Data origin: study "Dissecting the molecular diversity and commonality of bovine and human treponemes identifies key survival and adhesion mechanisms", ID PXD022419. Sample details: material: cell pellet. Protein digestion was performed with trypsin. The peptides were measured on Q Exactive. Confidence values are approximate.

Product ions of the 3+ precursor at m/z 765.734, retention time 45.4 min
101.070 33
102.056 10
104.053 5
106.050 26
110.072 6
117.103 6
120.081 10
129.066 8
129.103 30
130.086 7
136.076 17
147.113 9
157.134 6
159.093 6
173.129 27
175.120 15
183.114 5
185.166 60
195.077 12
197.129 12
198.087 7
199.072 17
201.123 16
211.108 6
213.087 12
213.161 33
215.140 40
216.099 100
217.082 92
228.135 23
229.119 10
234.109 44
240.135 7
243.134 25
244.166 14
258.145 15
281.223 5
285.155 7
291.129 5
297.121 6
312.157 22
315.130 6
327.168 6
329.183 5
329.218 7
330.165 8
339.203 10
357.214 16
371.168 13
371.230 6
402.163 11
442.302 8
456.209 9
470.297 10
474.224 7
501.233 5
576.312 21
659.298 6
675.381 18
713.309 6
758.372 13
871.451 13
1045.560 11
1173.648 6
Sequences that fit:
1. ELLEAQTSSYKEQLVGSSAVR (prob. 90%)
Modifications: none | Chemical formula: C98H163N27O36 | Matched intensity: 19% | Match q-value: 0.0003 | Residues the ladder does not order: E1-L2, L3-Y10, E12-L14, G16-V20
Assigned peaks:
101.070  Imm-Q
102.056  a1+
136.076  Imm-Y
175.120  y1+
215.140  a2+
243.134  b2+
329.183  y7-H2O++
576.312  y6+
675.381  y7+
1045.560  y10+
1173.648  y11+